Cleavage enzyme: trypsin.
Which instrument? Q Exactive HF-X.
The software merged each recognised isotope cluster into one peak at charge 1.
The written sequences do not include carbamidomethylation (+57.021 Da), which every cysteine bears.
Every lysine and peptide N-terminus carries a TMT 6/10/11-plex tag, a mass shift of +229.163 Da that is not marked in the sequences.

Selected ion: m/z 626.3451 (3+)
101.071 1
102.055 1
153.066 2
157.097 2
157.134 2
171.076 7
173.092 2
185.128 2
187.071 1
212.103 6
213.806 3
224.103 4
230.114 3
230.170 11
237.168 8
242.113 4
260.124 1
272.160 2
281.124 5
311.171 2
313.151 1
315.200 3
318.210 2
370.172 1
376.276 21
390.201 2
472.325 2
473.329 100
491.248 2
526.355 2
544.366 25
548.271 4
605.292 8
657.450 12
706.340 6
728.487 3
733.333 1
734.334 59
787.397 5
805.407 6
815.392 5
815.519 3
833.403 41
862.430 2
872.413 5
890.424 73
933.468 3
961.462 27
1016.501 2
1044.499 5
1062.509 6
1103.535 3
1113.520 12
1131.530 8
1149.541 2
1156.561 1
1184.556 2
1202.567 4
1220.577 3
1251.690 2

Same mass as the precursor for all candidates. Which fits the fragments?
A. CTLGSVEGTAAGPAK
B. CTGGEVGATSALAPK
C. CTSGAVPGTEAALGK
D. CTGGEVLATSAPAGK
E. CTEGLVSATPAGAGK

Chosen: B (CTGGEVGATSALAPK). A count of matched b and y ions gives 4 for A, 18 for B, 5 for C, 7 for D and 3 for E.

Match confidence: 99%
Peaks accounted for:
473.329  y2
890.424  b7
734.334  b5
833.403  b6
961.462  b8
544.366  y3
376.276  y1
657.450  y4
230.170  cleaved tag
1131.530  b10-H2O
237.168  y2(2+)
605.292  b4
1062.509  b9
706.340  a5
805.407  a6
212.103  internal-GAT-H2O
1044.499  b9-H2O
815.392  b6-H2O
872.413  b7-H2O
1202.567  b11-H2O
242.113  internal-ATS-H2O
548.271  b3
728.487  y5
815.519  y6
1220.577  b11
230.114  internal-GAT
933.468  a8
390.201  b1
1149.541  b10
491.248  b2
157.097  internal-VG
185.128  internal-AL
272.160  internal-SAL
862.430  a7
173.092  internal-AT
526.355  y3-H2O
157.134  internal-AL-CO
187.071  internal-GE
102.055  E immonium
260.124  internal-ATS